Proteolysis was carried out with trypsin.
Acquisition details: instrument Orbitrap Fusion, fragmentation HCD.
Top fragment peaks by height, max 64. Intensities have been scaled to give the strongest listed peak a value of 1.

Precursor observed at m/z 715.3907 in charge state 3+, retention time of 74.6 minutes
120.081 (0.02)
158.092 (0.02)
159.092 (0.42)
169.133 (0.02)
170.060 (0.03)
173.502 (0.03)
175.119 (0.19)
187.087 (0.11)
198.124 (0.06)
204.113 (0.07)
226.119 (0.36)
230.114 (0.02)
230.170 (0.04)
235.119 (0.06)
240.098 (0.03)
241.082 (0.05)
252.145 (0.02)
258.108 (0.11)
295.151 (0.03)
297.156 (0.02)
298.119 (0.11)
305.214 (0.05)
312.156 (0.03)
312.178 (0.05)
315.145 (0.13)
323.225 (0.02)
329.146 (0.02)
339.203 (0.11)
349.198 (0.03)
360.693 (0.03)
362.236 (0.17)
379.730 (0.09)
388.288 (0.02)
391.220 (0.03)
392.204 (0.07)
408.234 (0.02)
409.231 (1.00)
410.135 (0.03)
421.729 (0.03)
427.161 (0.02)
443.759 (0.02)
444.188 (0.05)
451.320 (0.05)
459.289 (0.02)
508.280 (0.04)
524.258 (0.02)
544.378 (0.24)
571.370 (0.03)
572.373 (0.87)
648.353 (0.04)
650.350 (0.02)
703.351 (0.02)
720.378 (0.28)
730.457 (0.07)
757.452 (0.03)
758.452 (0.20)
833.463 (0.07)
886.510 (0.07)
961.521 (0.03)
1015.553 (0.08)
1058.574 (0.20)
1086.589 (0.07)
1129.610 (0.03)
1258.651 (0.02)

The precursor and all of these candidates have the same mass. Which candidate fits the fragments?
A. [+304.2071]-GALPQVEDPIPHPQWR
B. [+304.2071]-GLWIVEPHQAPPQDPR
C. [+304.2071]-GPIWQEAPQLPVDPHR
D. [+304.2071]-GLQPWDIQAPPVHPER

It is C, [+304.2071]-GPIWQEAPQLPVDPHR. b and y ions matched in the spectrum: 2 for A, 2 for B, 18 for C and 4 for D.

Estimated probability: 0.99
Peaks accounted for: 158.092 is y1-NH3, 159.092 is immonium W, 175.119 is y1, 198.124 is PQ-CO internal, 226.119 is PQ internal, 230.114 is QE-CO internal, 235.119 is PH internal, 240.098 is QE-H2O internal, 258.108 is QE internal, 295.151 is y2-NH3, 297.156 is APQ internal, 305.214 is tag ion, 312.156 is PVD internal, 312.178 is y2, 315.145 is WQ internal, 329.146 is QEA internal, 339.203 is PQL internal, 360.693 is y6++, 362.236 is b1, 391.220 is y3-H2O, 392.204 is y3-NH3, 408.234 is y7-H2O++, 409.231 is y3, 444.188 is WQE internal, 459.289 is b2, 524.258 is y4, 544.378 is a3, 572.373 is b3, 650.350 is PQLPVD internal, 703.351 is y6-NH3, 720.378 is y6, 730.457 is a4, 758.452 is b4, 833.463 is y7, 886.510 is b5, 961.521 is y8, 1015.553 is b6, 1058.574 is y9, 1086.589 is b7, 1129.610 is y10, 1258.651 is y11